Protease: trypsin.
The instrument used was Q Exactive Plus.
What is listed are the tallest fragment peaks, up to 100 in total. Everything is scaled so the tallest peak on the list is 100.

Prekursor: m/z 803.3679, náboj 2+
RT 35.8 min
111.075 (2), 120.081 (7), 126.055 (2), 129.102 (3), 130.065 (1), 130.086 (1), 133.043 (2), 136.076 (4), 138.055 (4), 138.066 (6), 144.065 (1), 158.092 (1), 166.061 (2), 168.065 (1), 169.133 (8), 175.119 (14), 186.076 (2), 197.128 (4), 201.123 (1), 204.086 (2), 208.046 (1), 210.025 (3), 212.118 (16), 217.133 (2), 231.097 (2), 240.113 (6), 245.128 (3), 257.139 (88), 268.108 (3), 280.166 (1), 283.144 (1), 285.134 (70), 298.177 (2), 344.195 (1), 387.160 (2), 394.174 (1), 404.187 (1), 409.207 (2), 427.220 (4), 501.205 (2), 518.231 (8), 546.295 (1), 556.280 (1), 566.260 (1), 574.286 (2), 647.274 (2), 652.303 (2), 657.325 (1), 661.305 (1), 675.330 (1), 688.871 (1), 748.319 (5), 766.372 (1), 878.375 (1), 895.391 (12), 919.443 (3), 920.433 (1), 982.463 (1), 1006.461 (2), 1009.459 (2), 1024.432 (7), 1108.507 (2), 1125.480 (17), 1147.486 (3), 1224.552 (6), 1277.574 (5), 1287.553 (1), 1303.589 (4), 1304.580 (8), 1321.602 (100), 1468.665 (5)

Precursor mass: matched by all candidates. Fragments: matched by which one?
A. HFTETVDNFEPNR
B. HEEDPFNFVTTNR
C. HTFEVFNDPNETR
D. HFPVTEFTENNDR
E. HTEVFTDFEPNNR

D = HFPVTEFTENNDR. Counting the matched b and y ions gives 5 for A, 2 for B, 2 for C, 13 for D and 2 for E.

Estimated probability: 99%
Identified fragments:
175.12 y1 +R
404.19 y3 +ND
518.23 y4 +N
647.27 y5 +E
748.32 y6 +T
895.39 y7 +F
1024.43 y8 +E
1125.48 y9 +T
1224.55 y10 +V
1321.60 y11 +P
661.31 y11 2+
1468.67 y12 +F
285.13 b2 +HF
158.09 y1-NH3
387.16 y3-NH3
501.21 y4-NH3
1303.59 y11-H2O
1304.58 y11-NH3
652.30 y11-H2O 2+
257.14 a2
169.13 int(PV-CO)
197.13 int(PV)
201.12 int(VT)
217.13 int(FP-CO)
231.10 int(TE)
245.13 int(FP)
280.17 int(PVT-H2O)
298.18 int(PVT)
344.20 int(FPV)
427.22 int(PVTE)
574.29 int(PVTEF)
675.33 int(PVTEFT)
120.08 F immonium